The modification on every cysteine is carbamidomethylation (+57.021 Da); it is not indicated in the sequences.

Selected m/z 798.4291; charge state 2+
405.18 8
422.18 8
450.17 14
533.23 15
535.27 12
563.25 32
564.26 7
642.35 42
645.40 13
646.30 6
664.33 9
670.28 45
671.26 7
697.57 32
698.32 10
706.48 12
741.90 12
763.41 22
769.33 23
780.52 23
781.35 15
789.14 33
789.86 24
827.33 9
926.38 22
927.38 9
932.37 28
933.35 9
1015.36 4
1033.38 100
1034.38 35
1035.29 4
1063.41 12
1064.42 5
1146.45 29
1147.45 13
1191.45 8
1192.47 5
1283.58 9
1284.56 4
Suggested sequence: LAQHITYVHQHSR[Label:13C(6)] 99%
Mods: a heavy SILAC label on R13
Theoretical neutral mass: 1594.8424 Da
Precursor error: +0.8 ppm
Share of listed intensity explained: 79%
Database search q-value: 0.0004
Species: Homo sapiens
Precursor neutral mass: 1594.844 Da
Order not fixed by the main ion series: H11-R13
Peaks accounted for:
405.18 8 y3
422.18 8 a4
450.17 14 b4
533.23 15 y4
535.27 12 a5
563.25 32 b5
564.26 7 b5+i
642.35 42 y10^2
645.40 13 none
646.30 6 none
664.33 9 b6
670.28 45 y5
671.26 7 y5+i
697.57 32 none
698.32 10 none
706.48 12 y11^2
741.90 12 y12^2
763.41 22 none
769.33 23 y6
780.52 23 none
781.35 15 none
789.14 33 p-18^2
789.86 24 none
827.33 9 b7
926.38 22 b8
927.38 9 b8+i
932.37 28 y7
933.35 9 y7+i
1015.36 4 y8-18
1033.38 100 y8
1034.38 35 y8+i
1035.29 4 none
1063.41 12 b9
1064.42 5 b9+i
1146.45 29 y9
1147.45 13 y9+i
1191.45 8 b10
1192.47 5 b10+i
1283.58 9 y10
1284.56 4 y10+i

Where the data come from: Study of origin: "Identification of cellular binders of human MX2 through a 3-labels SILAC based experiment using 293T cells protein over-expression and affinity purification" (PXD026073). Sample origin: Homo sapiens. The study searches for cellular proteins that bind the interferon-induced antiviral protein MX2 in human 293T cells. Tagged MX2, MX1, the MX2 R11-13A mutant, GFP or GFP fused to the MX2 amino-terminal domain, or empty vector were over-expressed in cells labelled by 3-plex SILAC, affinity purified, pooled and compared by binding protein ratios. Sample details: strain: 293T; material: cell lysate; extract: streptavidin affinity purification. Proteolysis was carried out with trypsin. Instrument used: LTQ Orbitrap Velos. Fragment tolerance: 0.5 m/z.